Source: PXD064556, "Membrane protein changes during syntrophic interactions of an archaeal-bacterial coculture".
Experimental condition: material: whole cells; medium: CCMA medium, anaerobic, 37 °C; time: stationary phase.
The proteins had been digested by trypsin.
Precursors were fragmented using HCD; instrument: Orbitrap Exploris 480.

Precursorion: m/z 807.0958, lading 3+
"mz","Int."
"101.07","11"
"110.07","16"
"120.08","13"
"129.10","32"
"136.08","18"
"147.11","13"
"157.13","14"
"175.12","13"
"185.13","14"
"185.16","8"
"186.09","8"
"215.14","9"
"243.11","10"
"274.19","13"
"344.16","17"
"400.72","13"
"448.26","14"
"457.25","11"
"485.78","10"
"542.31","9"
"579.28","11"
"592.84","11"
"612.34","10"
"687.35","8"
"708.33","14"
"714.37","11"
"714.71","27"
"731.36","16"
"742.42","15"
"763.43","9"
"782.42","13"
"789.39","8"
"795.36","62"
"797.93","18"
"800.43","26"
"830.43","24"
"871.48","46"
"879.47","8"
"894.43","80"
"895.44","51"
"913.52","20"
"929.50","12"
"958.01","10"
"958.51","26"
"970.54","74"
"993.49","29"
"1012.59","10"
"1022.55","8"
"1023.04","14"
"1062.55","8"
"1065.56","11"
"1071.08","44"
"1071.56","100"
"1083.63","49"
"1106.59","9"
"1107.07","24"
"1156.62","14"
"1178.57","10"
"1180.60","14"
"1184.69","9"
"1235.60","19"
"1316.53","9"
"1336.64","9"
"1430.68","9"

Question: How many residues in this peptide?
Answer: 23 residues in total.

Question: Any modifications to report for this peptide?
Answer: Affirmative: oxidation on M20.

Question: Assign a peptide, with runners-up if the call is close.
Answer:
  KAMLQDIAVLTGGQVVSEDM[Oxidation]GIK - confident

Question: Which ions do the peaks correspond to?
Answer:
imm. Q	101.07
y1-H2O	129.10
y1	147.11
IA-CO internal	157.13
IA internal	185.13
GQ internal	186.09
LT internal	215.14
GGQ internal	243.11
TGGQ internal	344.16
b7²⁺	400.72
b9²⁺	485.78
b10²⁺	542.31
y5	579.28
b11²⁺	592.84
b12-H2O²⁺	612.34
b6	687.35
y6	708.33
y7-CH4SO	731.36
b15²⁺	763.43
b7-H2O	782.42
y7	795.36
b7	800.43
y8-CH4SO	830.43
b8	871.48
y8	894.43
y9-CH4SO	929.50
b9	970.54
y9	993.49
b10	1083.63
y11	1178.57
b11	1184.69
y12	1235.60
y13	1336.64